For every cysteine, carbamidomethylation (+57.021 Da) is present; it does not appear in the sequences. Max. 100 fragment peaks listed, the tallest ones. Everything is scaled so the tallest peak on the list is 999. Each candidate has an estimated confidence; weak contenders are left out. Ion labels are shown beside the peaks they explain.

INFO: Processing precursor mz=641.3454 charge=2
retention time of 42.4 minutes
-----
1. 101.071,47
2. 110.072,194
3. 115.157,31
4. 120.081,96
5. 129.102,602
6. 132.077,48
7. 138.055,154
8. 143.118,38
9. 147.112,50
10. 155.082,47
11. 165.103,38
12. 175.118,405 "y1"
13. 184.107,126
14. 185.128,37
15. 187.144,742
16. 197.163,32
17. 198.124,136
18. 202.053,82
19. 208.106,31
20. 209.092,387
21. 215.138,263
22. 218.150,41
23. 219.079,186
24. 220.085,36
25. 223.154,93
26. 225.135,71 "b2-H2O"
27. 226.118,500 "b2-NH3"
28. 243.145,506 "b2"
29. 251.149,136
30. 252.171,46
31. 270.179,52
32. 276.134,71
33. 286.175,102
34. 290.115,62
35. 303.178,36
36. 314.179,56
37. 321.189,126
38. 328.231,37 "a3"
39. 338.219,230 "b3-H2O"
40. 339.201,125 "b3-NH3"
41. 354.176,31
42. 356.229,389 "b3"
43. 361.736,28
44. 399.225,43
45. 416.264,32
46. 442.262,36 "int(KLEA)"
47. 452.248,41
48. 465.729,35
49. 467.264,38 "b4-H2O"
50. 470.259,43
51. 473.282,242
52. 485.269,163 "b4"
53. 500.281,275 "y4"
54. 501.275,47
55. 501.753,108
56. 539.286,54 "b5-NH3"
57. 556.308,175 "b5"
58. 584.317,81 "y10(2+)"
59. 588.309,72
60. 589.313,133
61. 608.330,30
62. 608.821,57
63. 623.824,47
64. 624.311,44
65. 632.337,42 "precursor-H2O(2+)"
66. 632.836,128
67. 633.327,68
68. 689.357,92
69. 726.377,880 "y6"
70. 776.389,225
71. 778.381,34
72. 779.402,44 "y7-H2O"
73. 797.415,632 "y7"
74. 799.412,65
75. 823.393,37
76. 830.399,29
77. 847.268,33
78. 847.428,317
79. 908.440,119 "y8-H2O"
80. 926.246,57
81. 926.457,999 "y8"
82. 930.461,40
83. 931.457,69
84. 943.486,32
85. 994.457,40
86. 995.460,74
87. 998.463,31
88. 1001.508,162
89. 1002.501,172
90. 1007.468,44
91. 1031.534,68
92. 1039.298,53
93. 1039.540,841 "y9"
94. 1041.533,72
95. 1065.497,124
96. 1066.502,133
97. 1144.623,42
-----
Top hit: NKLEAPEPIDR
Chance of being right: 99%
Chemical formula: C55H92N16O19 | Theoretical neutral mass: 1280.6725 Da | Precursor error: +2.9 ppm | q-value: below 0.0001 | From protein: Glutamine synthetase (BATR1942_06540, A0ABM5LWZ5) | Neutral mass: 1280.676 Da
Probable co-eluting peptide: TIAM(ox)ASTDGIQR, 2+, precursor 640.32. Ions: b2 215.138, b3 286.175, y2 303.178, y4 473.282, y5 588.309, y6 689.357, y7 776.389, y8 847.428, y9 994.457, y10 1065.497

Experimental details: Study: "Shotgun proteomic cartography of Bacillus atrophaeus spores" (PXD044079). Taxonomy: Bacillus atrophaeus ATCC 9372. Sample conditions: strain: ATCC 9372; material: spores; extract: SDS-PAGE single band, trypsin digest. Proteins were digested with trypsin. The mass spectrometer used for acquisition was Q Exactive HF.